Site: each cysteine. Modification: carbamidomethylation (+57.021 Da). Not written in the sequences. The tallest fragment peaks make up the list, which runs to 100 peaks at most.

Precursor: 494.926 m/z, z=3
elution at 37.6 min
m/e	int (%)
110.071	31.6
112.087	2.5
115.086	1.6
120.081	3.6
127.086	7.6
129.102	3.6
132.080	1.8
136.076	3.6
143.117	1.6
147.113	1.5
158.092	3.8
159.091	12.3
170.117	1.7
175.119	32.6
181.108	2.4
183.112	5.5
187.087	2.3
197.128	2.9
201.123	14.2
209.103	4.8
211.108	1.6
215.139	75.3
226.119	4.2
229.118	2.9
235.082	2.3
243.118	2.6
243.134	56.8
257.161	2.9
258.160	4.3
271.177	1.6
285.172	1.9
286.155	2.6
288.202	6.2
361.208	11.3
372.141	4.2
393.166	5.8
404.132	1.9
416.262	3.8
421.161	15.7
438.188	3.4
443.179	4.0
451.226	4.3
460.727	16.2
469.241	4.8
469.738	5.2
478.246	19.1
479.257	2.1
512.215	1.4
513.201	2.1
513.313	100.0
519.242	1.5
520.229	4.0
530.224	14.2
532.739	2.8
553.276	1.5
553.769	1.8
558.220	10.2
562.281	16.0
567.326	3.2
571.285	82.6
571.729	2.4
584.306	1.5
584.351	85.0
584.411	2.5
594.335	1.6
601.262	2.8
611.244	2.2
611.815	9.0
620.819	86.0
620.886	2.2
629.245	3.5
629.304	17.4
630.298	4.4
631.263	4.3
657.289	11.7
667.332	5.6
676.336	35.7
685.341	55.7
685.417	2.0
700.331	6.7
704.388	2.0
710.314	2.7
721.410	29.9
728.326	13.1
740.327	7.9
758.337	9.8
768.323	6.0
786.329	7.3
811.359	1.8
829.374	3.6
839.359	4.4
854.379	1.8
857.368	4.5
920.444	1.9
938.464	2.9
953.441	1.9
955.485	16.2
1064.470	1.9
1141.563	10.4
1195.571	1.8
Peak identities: [(175.119, "y(1) +R"), (288.202, "y(2) +L"), (416.262, "y(3) +Q"), (513.313, "y(4) +P"), (257.161, "y(4)^2"), (584.351, "y(5) +A"), (721.410, "y(6) +H"), (361.208, "y(6)^2"), (955.485, "y(8) +D[Dehydrated]H"), (478.246, "y(8)^2"), (1141.563, "y(9) +W"), (571.285, "y(9)^2"), (620.819, "y(10)^2 +V"), (685.341, "y(11)^2 +E"), (243.134, "b(2) +IE"), (1195.571, "b(10)"), (158.092, "y(1)-NH3"), (271.177, "y(2)-NH3"), (567.326, "y(5)-NH3"), (704.388, "y(6)-NH3"), (938.464, "y(8)-NH3"), (469.241, "y(8)-H2O^2"), (562.281, "y(9)-H2O^2"), (611.815, "y(10)-H2O^2"), (676.336, "y(11)-H2O^2"), (215.139, "a(2)"), (181.108, "int HA-CO"), (201.123, "int EV-CO"), (209.103, "int HA"), (211.108, "int EV-H2O"), (226.119, "int PQ"), (229.118, "int EV"), (235.082, "int D[Dehydrated]H"), (258.160, "int VW-CO"), (286.155, "int VW"), (372.141, "int D[Dehydrated]HH"), (421.161, "int WD[Dehydrated]H"), (443.179, "int D[Dehydrated]HHA"), (512.215, "int EVWD[Dehydrated]"), (520.229, "int VWD[Dehydrated]H"), (558.220, "int WD[Dehydrated]HH"), (110.071, "imm. H"), (112.087, "imm. R-NH3"), (159.091, "imm. W"), (469.738, "y(8)-H2O^2 M+1")]
Putative peptide: IEVWD[Dehydrated]HHAPQLR
P(correct): 90%
Other contenders: none
Matched intensity: 79%
Bond coverage: 10 of 11
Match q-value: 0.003
Neutral mass: 1481.756 Da
Order taken from the database: D5-H6

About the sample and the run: Alkaline extraction (pH 12.5), acid precipitation (pH 4.5), resolubilization at pH 7.2, 3 kDa ultrafiltration; DTT/IAA, S-trap trypsin digestion; nanoLC C18 100-min gradient, Orbitrap Exploris 480 DDA. Recorded for this sample: organism: Brassica napus; material: rapeseed protein isolate; extract: alkaline extraction, acid precipitation, soluble at pH 7.2, ultrafiltration 3 kDa. The peptides result from digestion with trypsin. The instrument in this experiment was Orbitrap Exploris 480; ions were fragmented by HCD.